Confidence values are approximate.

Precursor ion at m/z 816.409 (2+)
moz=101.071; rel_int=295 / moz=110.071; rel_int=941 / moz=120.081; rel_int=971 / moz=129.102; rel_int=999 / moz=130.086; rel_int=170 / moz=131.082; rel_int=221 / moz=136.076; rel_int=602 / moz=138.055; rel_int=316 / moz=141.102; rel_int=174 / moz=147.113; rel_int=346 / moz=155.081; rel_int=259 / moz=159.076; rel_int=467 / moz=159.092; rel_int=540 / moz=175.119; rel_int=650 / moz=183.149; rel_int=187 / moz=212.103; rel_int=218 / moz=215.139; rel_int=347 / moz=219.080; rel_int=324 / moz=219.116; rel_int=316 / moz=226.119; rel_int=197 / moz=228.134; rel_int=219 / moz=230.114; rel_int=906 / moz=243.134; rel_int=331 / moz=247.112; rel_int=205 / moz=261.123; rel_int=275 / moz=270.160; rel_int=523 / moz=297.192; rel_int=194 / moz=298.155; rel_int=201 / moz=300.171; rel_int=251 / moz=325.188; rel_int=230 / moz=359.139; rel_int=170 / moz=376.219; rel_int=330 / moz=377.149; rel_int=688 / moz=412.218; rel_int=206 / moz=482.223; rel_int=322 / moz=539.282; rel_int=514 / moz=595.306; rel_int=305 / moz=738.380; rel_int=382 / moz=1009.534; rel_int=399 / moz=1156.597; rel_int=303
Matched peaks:
m/z 147.113: y1 +K
m/z 376.219: y4 +GTA
m/z 539.282: y5 +Y
m/z 738.380: y8 +GAA
m/z 1009.534: y11 +SAL
m/z 1156.597: y12 +F
m/z 159.076: b2 +SA
m/z 230.114: b3 +A
m/z 377.149: b4 +M(ox)
m/z 129.102: y1-H2O
m/z 130.086: y1-NH3
m/z 212.103: b3-H2O
m/z 359.139: b4-H2O
m/z 412.218: b5-CH4SO
m/z 131.082: a2
m/z 219.080: internal AM(ox)
m/z 219.116: internal M(ox)V-CO
m/z 247.112: internal M(ox)V
m/z 120.081: immonium F
m/z 136.076: immonium Y
Call: SAAM(ox)VFSALGAAYGTAK, near certain
Modified residues: oxidation on M4
Molecular formula: C72H114N18O23S
Calculated monoisotopic mass: 1630.8025 Da
Explained intensity: 56%
Bonds covered: 9 of 16
Taxon: Homo sapiens
Neutral mass: 1630.803 Da
Order taken from the database: S1-A2, S7-L9, G10-A12, G14-A16

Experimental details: Taxon: Homo sapiens. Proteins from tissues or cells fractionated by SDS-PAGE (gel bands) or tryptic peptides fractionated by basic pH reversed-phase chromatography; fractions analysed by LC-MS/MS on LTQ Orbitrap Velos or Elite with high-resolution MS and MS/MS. Recorded for this sample: clinical group: histologically normal; time: adult; material: B cells; extract: basic reversed-phase peptide fractionation; method: basic reversed-phase fractionation, LTQ Orbitrap Velos; fraction: 17. Fragmentation by HCD.